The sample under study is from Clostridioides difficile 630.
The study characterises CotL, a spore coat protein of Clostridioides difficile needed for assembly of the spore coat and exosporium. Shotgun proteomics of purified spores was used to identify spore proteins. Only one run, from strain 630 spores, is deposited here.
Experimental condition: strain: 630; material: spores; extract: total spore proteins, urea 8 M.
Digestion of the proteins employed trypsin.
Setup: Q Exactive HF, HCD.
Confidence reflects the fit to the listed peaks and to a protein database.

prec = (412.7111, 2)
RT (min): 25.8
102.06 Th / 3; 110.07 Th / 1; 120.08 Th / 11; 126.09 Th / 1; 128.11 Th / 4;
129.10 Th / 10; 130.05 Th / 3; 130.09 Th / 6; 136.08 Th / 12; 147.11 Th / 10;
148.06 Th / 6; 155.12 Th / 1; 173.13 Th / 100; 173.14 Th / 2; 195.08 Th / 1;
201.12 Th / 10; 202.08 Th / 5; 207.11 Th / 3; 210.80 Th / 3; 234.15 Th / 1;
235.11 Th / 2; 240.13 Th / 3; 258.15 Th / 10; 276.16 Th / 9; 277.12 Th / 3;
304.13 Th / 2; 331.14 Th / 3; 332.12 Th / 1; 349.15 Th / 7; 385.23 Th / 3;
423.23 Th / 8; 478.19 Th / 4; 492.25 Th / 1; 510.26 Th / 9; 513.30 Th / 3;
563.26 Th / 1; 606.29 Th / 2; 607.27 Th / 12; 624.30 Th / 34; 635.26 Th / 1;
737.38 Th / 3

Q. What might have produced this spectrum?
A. SLNSFEK
Confidence: 0.99
Lower-ranked matches: -

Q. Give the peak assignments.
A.
ion	m/z
y1+	147.11
y2+	276.16
y3+	423.23
y4+	510.26
y5+	624.30
y6+	737.38
b2+	201.12
y1-H2O+	129.10
y1-NH3+	130.09
y2-H2O+	258.15
y4-H2O+	492.25
y5-H2O+	606.29
y5-NH3+	607.27
a2+	173.13
internal-NS	202.08
internal-SF-CO	207.11
internal-SF	235.11
internal-FE	277.12
internal-NSF-H2O	331.14
internal-NSF	349.15
internal-NSFE	478.19
imm. E	102.06
imm. F	120.08

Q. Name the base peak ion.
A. The signal at m/z 173.13 corresponds to a2+, namely the first 2 residues (SL), charge 1+, minus CO.